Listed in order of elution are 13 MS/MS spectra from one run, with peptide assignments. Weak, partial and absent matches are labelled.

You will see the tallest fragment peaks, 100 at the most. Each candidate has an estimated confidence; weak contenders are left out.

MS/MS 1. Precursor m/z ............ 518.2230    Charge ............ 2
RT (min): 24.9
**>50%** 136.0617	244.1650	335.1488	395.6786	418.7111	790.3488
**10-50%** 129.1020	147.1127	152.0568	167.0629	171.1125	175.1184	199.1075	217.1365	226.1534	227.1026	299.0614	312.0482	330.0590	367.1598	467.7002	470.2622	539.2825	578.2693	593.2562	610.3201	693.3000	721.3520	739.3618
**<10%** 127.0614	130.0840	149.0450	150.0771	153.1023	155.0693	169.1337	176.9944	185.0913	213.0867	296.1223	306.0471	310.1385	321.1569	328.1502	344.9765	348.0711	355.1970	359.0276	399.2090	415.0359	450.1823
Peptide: TPEAS(ph)PEPK
Match confidence: 0.98
Monoisotopic mass: 1034.4322 Da
Precursor mass error: -0.7 ppm
Share of listed intensity explained: 40%
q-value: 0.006
Residues whose order the peaks leave open: A4-S5, P6-E7
What each peak is: {"147.1127": "y1", "244.1650": "y2", "470.2622": "y4", "467.7002": "y8++", "199.1075": "b2", "328.1502": "b3", "129.1020": "y1-H2O", "130.0840": "y1-NH3", "226.1534": "y2-H2O", "355.1970": "y3-H2O", "539.2825": "y5-H3PO4", "610.3201": "y6-H3PO4", "739.3618": "y7-H3PO4", "418.7111": "y8-H3PO4++", "310.1385": "b3-H2O", "171.1125": "a2"}

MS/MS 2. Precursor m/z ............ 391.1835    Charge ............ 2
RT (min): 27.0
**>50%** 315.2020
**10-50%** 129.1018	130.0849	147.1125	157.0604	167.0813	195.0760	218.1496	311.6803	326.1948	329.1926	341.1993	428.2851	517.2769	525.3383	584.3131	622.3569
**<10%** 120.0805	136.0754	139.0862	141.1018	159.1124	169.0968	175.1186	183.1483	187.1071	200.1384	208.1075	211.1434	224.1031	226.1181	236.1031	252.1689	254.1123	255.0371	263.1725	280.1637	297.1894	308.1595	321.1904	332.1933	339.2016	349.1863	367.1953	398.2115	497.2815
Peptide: no peptide assigned

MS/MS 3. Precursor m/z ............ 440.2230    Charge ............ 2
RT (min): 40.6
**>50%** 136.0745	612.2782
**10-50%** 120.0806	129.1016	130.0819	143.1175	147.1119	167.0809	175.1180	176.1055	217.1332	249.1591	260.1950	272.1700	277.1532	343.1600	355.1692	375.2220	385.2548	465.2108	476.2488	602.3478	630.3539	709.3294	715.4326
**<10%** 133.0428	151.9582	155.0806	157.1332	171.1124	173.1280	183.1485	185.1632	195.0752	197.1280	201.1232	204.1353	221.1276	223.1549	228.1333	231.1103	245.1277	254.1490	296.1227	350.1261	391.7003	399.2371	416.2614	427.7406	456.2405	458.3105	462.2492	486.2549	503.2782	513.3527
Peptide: GLPFGC(cam)TK
Match confidence: 0.65
What each peak is: {"147.1119": "y1", "465.2108": "y4", "612.2782": "y5", "709.3294": "y6", "355.1692": "y6++", "171.1124": "b2", "129.1016": "y1-H2O", "143.1175": "a2", "120.0806": "imm. F", "133.0428": "imm. C(cam)"}

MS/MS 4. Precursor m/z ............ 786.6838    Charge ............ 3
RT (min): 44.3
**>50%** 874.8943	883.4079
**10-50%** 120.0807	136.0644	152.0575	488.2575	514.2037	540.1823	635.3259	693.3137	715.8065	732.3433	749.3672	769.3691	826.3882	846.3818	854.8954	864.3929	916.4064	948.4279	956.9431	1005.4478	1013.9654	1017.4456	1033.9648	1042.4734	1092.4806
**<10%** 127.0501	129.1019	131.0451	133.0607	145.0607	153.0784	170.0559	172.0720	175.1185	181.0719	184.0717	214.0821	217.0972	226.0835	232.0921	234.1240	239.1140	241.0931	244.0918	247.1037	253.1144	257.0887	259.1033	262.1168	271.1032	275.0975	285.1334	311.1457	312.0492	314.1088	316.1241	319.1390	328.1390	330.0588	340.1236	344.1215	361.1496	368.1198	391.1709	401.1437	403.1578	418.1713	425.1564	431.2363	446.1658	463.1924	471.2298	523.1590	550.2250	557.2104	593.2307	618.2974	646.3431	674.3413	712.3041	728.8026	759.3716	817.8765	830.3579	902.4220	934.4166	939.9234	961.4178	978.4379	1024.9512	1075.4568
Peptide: no confident match

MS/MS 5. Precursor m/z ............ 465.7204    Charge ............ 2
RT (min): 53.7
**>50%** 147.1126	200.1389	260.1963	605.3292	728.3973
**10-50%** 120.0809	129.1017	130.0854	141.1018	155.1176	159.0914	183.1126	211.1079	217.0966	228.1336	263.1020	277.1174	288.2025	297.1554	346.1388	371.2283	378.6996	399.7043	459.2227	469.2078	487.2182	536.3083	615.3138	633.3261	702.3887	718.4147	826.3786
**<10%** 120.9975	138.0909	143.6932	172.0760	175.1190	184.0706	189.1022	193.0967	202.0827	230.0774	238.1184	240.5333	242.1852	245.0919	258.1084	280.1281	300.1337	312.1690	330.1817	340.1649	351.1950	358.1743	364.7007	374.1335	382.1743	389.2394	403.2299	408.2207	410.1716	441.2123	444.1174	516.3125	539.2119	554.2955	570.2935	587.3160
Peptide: NLS(ph)FEIK
Match confidence: 0.98
Monoisotopic mass: 929.4259 Da
Precursor mass error: +0.3 ppm
Share of listed intensity explained: 47%
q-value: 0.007
Residues whose order the peaks leave open: N1-L2
What each peak is: {"147.1126": "y1", "260.1963": "y2", "389.2394": "y3", "536.3083": "y4", "228.1336": "b2", "129.1017": "y1-H2O", "130.0854": "y1-NH3", "242.1852": "y2-H2O", "371.2283": "y3-H2O", "605.3292": "y5-H3PO4", "718.4147": "y6-H3PO4", "211.1079": "b2-NH3", "297.1554": "b3-H3PO4", "200.1389": "a2", "277.1174": "internal FE", "444.1174": "internal S(ph)FE", "120.0809": "imm. F"}

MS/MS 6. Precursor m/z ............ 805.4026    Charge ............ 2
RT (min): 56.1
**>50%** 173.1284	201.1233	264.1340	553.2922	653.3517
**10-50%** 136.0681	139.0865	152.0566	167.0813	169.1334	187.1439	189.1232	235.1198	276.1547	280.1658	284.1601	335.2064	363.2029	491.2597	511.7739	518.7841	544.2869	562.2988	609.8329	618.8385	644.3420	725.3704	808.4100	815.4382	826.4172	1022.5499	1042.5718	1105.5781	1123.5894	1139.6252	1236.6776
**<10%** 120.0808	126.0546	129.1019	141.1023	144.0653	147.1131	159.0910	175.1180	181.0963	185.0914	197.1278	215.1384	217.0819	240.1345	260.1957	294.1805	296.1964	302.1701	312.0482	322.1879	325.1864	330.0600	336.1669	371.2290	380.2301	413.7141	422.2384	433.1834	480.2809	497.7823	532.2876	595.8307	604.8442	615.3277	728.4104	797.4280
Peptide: unidentified

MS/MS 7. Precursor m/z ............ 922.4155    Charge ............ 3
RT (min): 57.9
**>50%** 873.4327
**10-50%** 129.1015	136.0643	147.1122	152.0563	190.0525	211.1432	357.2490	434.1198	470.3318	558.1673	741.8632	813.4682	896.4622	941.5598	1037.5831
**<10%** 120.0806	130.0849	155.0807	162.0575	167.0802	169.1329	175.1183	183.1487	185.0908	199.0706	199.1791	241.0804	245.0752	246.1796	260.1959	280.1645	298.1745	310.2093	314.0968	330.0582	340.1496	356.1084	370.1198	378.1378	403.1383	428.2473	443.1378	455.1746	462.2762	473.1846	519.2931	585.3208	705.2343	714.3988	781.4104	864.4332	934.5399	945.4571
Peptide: none found

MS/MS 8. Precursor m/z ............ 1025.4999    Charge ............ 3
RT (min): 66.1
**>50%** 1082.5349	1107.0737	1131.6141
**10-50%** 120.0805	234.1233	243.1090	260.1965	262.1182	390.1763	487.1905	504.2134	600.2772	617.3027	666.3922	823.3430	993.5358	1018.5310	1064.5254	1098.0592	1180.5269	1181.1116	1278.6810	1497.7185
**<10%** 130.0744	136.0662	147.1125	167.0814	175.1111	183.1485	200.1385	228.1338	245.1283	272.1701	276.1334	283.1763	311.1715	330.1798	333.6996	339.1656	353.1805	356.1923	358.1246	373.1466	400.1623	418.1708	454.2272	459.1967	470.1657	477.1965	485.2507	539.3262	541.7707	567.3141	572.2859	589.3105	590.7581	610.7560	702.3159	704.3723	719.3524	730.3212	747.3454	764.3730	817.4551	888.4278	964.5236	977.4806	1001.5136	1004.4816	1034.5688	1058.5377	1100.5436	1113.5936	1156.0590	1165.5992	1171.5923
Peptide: NFQNIFPPSATLHLSNIPPSVS(ph)EEDLK
Match confidence: 0.75
Could also be: NFQNIFPPSATLHLSNIPPS(ph)VSEEDLK, 0.10
Too few site-determining ions to place the modification firmly.
What each peak is for the first candidate: {"147.1125": "y1", "260.1965": "y2", "590.7581": "y10++", "1156.0590": "y21++", "262.1182": "b2", "390.1763": "b3", "617.3027": "b5", "764.3730": "b6", "888.4278": "y8-H3PO4", "1082.5349": "y10-H3PO4", "541.7707": "y10-H3PO4++", "1058.5377": "y20-H3PO4++", "1107.0737": "y21-H3PO4++", "373.1466": "b3-NH3", "487.1905": "b4-NH3", "600.2772": "b5-NH3", "747.3454": "b6-NH3", "234.1233": "a2", "589.3105": "a5", "200.1385": "internal NI-CO", "228.1338": "internal NI", "243.1090": "internal QN", "245.1283": "internal FP", "276.1334": "internal FQ", "353.1805": "internal PPSA", "356.1923": "internal QNI", "454.2272": "internal PPSAT", "567.3141": "internal PPSATL", "120.0805": "imm. F"}

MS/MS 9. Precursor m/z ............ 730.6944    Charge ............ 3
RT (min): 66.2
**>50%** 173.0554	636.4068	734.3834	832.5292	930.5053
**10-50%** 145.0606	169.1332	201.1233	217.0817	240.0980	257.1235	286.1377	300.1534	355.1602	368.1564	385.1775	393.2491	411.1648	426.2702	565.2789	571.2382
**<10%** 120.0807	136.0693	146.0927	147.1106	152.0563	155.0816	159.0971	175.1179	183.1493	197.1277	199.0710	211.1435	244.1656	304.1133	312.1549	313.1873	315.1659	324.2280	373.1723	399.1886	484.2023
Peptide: no confident match

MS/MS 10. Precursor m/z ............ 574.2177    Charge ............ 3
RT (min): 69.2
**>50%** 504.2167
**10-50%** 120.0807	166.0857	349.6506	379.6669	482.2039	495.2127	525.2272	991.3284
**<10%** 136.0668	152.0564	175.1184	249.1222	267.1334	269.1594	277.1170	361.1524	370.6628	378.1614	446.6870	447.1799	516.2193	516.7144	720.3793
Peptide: unidentified

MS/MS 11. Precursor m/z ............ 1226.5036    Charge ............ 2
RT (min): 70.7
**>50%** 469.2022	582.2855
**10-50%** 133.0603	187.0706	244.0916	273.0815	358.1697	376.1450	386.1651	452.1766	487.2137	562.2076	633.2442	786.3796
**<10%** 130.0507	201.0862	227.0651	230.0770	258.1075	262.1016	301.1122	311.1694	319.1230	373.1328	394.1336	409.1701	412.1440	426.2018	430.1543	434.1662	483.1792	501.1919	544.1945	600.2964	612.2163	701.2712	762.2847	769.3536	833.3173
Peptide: unknown

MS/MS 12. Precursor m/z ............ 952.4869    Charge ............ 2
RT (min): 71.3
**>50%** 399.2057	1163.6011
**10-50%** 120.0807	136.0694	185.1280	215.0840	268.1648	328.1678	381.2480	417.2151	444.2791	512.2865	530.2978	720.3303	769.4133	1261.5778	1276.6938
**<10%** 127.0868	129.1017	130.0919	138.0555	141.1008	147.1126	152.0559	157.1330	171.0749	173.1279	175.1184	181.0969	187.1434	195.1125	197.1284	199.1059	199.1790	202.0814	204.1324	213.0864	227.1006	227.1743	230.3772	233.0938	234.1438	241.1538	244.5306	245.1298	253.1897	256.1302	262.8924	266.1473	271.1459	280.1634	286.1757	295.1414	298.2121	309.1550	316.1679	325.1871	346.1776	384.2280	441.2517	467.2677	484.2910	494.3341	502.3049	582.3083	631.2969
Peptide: no confident match

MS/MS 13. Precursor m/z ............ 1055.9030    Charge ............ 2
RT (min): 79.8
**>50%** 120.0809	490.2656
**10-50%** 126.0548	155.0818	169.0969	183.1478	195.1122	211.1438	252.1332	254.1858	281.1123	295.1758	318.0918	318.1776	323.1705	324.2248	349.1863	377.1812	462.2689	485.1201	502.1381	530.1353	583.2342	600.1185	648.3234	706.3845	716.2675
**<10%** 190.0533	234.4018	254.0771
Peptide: no peptide assigned

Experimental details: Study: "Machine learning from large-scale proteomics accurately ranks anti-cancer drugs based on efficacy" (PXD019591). Sample species: Homo sapiens. The sample: material: cancer cell line. The digestion used trypsin. Analysis was carried out on Q Exactive Plus.